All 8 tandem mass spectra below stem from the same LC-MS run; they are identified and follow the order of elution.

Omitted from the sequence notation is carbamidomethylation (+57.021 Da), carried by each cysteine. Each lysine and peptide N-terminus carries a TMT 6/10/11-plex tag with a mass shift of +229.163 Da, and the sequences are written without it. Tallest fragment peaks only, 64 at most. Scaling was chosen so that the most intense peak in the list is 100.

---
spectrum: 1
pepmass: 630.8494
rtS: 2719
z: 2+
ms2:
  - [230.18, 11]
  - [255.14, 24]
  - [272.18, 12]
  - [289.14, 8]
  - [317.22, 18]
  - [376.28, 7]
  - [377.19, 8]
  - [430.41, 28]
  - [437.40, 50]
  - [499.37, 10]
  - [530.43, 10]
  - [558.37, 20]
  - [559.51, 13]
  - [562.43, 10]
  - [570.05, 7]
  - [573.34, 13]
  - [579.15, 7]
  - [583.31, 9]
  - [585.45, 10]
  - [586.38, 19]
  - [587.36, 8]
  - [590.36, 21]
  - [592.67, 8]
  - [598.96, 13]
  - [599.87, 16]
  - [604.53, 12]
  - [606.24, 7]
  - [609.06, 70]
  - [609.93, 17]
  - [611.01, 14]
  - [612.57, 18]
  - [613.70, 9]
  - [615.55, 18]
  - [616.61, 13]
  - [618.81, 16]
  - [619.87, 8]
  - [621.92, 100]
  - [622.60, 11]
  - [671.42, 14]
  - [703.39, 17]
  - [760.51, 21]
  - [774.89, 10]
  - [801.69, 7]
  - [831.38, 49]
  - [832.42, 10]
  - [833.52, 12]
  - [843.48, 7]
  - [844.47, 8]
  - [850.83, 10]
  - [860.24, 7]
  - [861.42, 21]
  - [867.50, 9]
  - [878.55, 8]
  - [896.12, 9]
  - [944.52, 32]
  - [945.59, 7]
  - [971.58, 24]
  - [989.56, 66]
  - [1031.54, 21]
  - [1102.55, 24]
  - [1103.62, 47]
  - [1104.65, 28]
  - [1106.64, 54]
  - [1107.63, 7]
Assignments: 621.92 precursor-H2O 2+ | 989.56 b7 | 831.38 y7 | 944.52 y8 | 430.41 b2 | 255.14 y2-NH3 | 971.58 b7-H2O | 590.36 b3 | 861.42 b6 | 760.51 b5 | 558.37 y5 | 317.22 b1 | 703.39 b4 | 671.42 y6 | 833.52 a6 | 272.18 y2 | 562.43 a3 | 832.42 y7 isotope | 289.14 a1 | 945.59 y8 isotope | 843.48 b6-H2O
Suggested sequence: SICIGTQPR (99%)

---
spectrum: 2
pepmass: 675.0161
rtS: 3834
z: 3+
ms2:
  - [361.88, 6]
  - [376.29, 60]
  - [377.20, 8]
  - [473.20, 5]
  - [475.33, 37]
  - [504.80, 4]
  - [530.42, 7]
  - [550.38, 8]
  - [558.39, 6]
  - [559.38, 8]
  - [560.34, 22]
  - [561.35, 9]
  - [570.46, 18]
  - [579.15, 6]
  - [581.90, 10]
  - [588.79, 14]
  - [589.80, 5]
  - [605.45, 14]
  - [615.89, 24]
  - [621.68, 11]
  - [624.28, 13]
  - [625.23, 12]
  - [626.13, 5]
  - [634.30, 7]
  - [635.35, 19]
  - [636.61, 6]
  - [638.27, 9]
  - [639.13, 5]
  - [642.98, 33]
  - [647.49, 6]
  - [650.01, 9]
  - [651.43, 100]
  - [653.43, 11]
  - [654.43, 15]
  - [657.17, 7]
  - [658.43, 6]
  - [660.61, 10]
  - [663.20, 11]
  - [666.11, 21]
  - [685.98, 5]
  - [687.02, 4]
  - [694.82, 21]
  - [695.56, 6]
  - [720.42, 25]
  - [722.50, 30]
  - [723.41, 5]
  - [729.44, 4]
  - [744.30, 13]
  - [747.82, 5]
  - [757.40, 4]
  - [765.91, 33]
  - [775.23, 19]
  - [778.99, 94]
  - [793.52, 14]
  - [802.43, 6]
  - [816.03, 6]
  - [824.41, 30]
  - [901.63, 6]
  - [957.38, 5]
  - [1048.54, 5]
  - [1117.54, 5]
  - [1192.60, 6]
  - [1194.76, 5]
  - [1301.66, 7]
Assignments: 651.43 b10 2+ | 376.29 y1 | 475.33 y2 | 765.91 b12-H2O 2+ | 824.41 b13 2+ | 722.50 y4 | 615.89 b9 2+ | 694.82 b11 2+ | 775.23 b12 2+ | 635.35 y3 | 793.52 y5 | 377.20 y1 isotope | 550.38 b8-H2O 2+ | 559.38 b8 2+ | 1301.66 b10 | 530.42 b3 | 361.88 y4 2+ | 685.98 b11-H2O 2+ | 1048.54 y7-H2O | 957.38 b7 | 1117.54 b8
Suggested sequence: SVNPNDTCLASCVK (99%)

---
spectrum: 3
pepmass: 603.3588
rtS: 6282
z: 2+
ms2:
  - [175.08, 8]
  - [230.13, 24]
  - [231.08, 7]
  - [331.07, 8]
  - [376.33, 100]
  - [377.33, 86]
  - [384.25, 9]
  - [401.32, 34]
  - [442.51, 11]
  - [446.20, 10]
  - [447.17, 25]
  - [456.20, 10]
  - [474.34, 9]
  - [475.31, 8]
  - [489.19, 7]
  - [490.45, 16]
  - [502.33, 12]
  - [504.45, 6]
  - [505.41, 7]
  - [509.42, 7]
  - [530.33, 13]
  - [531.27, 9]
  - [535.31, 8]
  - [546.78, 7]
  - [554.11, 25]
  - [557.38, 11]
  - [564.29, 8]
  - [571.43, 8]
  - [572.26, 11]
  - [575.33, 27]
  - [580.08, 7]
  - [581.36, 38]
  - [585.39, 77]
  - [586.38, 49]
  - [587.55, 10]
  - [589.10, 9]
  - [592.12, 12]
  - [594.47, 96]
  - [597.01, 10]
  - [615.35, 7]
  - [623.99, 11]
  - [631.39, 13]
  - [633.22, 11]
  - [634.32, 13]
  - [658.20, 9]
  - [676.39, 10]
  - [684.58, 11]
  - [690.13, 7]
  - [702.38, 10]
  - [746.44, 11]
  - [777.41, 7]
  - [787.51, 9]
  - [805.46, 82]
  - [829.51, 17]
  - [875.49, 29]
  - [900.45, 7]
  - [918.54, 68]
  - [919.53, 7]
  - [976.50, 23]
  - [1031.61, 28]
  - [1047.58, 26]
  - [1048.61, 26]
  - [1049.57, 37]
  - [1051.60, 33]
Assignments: 594.47 precursor-H2O 2+ | 805.46 b5 | 918.54 b6 | 401.32 y3 | 875.49 y7 | 1031.61 b7 | 575.33 b3 | 530.33 y4 | 631.39 y5 | 557.38 b3-H2O | 676.39 b4 | 787.51 b5-H2O | 384.25 y3-NH3 | 175.08 y1 | 900.45 b6-H2O | 777.41 a5 | 919.53 b6 isotope
Suggested sequence: TMLTELLR (99%)

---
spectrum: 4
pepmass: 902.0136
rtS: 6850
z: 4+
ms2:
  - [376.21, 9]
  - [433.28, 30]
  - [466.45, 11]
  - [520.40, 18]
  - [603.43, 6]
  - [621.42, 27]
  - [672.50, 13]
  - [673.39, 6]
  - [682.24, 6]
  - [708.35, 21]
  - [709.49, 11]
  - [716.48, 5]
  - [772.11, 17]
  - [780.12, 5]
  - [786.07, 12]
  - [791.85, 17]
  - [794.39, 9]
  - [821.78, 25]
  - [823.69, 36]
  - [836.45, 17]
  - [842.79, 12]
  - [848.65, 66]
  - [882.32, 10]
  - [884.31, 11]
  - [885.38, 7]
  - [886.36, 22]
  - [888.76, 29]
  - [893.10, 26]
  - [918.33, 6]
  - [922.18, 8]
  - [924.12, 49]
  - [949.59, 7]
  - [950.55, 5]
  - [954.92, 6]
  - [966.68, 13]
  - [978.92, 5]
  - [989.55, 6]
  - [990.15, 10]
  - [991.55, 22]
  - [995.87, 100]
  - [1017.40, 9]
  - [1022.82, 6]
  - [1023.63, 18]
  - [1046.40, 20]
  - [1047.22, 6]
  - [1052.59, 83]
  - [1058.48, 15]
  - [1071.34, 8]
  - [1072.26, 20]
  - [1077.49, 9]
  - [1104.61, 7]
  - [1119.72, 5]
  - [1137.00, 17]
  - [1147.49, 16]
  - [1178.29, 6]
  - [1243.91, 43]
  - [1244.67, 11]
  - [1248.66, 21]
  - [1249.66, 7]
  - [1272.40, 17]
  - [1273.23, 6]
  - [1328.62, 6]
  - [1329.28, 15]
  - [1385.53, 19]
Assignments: 1243.91 b21 2+ | 433.28 y2 | 621.42 y4 | 821.78 b13 2+ | 708.35 y5 | 1072.26 b18 2+ | 1385.53 b24 2+ | 520.40 y3 | 772.11 b12 2+ | 836.45 y6 | 1272.40 b22 2+ | 1137.00 b19 2+ | 466.45 b5 2+ | 709.49 y5 isotope | 882.32 y15 2+ | 376.21 y1 | 922.18 b15 2+ | 949.59 y7 | 1178.29 b20-H2O 2+ | 603.43 y4-H2O | 1119.72 y9 | 950.55 y7 isotope | 978.92 b16 2+
Suggested sequence: SLSGKPSGSLGIVSNNSVETIGLLQSTSGK (99%)

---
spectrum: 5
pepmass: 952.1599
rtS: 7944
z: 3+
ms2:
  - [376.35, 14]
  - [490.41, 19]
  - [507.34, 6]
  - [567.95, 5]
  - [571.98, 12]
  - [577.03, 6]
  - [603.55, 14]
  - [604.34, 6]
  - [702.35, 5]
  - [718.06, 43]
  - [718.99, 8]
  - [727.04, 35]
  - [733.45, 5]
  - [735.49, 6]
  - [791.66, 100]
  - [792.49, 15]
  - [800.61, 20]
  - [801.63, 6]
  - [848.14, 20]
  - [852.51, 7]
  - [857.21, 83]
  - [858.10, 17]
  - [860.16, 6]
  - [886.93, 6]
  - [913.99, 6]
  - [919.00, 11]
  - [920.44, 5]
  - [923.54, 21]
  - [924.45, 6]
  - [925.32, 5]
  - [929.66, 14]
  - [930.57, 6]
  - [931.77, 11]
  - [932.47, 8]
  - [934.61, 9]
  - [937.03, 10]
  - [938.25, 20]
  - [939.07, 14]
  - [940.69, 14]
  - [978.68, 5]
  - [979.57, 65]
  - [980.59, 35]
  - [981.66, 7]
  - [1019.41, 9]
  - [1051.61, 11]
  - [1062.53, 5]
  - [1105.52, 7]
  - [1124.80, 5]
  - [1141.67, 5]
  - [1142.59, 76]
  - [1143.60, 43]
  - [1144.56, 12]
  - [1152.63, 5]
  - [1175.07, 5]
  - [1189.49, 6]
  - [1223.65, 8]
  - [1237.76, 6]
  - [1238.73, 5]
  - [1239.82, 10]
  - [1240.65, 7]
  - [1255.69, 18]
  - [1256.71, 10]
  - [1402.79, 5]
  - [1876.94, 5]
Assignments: 791.66 b14-H2O 2+ | 857.21 b15 2+ | 1142.59 y7 | 979.57 y6 | 1143.60 y7 isotope | 718.06 b13-H2O 2+ | 727.04 b13 2+ | 923.54 b7 | 938.25 y14 2+ | 848.14 b15-H2O 2+ | 800.61 b14 2+ | 490.41 b2 | 1255.69 y8 | 929.66 b16-H2O 2+ or y14-NH3 2+ | 376.35 y1 | 603.55 b11-H2O 2+ | 571.98 y7 2+ | 1051.61 b9 | 1256.71 y8 isotope | 1239.82 y21 2+ | 1223.65 b11 | 852.51 b6 | 1237.76 y8-H2O | 924.45 b7 isotope | 735.49 y4 | 507.34 y2 | 1152.63 b10 | 1402.79 y9
Suggested sequence: FISGSMAGATAQTFIYPM[+15.9949]EVMK (95%)

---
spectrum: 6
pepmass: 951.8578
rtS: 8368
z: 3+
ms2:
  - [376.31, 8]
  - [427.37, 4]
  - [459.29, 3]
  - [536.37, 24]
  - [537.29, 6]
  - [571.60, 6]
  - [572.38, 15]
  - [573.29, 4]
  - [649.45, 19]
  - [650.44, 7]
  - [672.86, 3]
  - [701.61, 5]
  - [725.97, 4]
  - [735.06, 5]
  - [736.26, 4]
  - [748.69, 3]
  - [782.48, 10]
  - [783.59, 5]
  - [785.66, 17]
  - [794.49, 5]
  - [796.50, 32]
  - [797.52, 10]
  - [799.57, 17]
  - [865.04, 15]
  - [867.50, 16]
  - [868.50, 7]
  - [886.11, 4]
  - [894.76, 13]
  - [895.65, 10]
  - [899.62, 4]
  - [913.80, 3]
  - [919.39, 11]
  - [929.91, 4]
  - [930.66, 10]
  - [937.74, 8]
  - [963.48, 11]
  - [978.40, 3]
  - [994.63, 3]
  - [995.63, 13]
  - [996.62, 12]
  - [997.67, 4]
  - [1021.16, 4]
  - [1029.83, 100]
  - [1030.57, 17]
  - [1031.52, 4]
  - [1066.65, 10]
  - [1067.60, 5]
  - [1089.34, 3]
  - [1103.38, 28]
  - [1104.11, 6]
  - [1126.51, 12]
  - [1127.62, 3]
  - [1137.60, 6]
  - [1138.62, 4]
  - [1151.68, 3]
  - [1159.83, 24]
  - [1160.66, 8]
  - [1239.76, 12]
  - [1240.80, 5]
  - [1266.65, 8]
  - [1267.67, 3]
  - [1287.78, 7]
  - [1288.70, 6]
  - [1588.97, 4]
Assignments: 1029.83 b18 2+ | 796.50 y4 | 1103.38 b19 2+ | 536.37 y2 | 1159.83 b8 or b20 2+ | 649.45 y3 | 785.66 b13-H2O 2+ | 867.50 y5 | 572.38 b3 | 894.76 b15 2+ | 995.63 y6 | 1239.76 b21 2+ | 1066.65 y7 | 797.52 y4 isotope | 782.48 b5 | 376.31 y1 | 1266.65 y9 | 868.50 y5 isotope | 650.44 y3 isotope | 1287.78 b9 | 1288.70 b9 isotope | 537.29 y2 isotope | 1137.60 y8 | 783.59 b5 isotope | 1067.60 y7 isotope | 794.49 b13 2+ | 701.61 b11 2+ | 573.29 b3 isotope | 1138.62 y8 isotope | 459.29 b2 | 1267.67 y9 isotope
Suggested sequence: TQIPILTYQGGSVEAAQAFLCK (99%)

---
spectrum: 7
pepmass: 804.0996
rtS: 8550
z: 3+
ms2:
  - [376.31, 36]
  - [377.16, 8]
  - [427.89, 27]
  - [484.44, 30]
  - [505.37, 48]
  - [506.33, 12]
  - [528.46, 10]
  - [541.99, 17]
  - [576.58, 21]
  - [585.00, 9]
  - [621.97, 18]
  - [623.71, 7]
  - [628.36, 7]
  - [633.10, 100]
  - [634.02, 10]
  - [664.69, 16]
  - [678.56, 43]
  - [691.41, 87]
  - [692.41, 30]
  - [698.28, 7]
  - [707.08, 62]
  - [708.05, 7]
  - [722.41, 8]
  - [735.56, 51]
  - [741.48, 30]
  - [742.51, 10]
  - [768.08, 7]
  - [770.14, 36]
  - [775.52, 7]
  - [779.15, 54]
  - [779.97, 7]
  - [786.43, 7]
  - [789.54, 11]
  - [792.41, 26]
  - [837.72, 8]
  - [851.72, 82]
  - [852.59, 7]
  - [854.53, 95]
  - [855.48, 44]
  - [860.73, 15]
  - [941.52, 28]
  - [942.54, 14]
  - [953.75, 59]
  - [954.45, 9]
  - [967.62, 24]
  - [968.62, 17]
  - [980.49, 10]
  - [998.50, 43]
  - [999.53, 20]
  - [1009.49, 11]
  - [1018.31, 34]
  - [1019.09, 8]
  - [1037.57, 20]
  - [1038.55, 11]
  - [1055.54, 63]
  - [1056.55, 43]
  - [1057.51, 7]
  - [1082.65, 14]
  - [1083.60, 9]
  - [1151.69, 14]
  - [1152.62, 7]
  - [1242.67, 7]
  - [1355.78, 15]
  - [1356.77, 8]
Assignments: 854.53 y4 or b7 | 691.41 y3 | 851.72 b15-H2O 2+ | 1055.54 y7 | 707.08 b12 2+ | 953.75 b16 2+ | 779.15 b14 2+ or y11 2+ | 735.56 b13 2+ | 505.37 y2 | 678.56 b11 2+ | 998.50 y6 | 1056.55 y7 isotope | 376.31 y1 | 770.14 b14-H2O 2+ or y11-H2O 2+ | 1018.31 b17 2+ | 692.41 y3 isotope | 484.44 b8 2+ | 741.48 b6 | 941.52 y5 | 427.89 y4 2+ or b7 2+ | 967.62 b8 | 999.53 y6 isotope | 1037.57 y7-H2O | 621.97 b10 2+ | 541.99 b9 2+ | 968.62 b8 isotope | 664.69 y9 2+ | 1355.78 b11 | 860.73 b15 2+ | 942.54 y5 isotope | 1151.69 y8-NH3 | 1082.65 b9 | 506.33 y2 isotope | 528.46 y7 2+ | 980.49 y6-H2O | 742.51 b6 isotope | 585.00 y8 2+ | 1083.60 b9 isotope | 722.41 y10 2+ | 1356.77 b11 isotope | 377.16 y1 isotope | 1152.62 y8-NH3 isotope | 628.36 b5 | 1242.67 b10
Suggested sequence: GAGVNLILDCIGGSYWEK (99%)

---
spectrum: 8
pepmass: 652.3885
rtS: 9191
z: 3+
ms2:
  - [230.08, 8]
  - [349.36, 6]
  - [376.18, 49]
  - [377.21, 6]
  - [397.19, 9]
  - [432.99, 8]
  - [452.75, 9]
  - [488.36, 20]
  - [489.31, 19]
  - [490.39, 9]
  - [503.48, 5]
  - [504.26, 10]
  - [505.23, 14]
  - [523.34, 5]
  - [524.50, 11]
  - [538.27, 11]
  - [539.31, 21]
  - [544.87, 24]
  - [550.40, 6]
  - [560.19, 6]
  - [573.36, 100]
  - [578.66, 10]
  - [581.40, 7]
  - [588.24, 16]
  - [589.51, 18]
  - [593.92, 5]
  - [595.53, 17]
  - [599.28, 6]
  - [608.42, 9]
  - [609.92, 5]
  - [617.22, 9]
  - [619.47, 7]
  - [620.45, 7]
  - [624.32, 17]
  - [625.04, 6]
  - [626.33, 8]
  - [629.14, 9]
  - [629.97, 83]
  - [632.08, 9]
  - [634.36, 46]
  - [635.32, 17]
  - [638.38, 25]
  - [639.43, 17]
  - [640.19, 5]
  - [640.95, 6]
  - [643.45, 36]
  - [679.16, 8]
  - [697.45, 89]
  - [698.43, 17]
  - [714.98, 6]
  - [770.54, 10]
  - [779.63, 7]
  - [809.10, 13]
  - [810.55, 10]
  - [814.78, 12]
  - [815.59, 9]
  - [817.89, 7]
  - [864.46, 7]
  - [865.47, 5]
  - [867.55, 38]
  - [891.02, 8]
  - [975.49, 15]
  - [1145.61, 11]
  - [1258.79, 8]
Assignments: 573.36 b9 2+ | 697.45 y6 | 629.97 b10 2+ | 867.55 y8 | 544.87 b8 2+ | 488.36 b7 2+ | 589.51 b3 | 698.43 y6 isotope | 975.49 b7 | 1145.61 b9 | 810.55 y7 | 770.54 b13 2+ | 891.02 b15 2+ | 1258.79 b10 | 349.36 y6 2+
Suggested sequence: VLFADEALGLPLAQLR (90%)

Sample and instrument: Sample from Homo sapiens. Recorded for this sample: fraction: 2. Proteins were cut into peptides with trypsin. The instrument was Orbitrap Fusion Lumos, and the fragmentation method was CID. The fragment scans are low resolution (about ±0.5 m/z).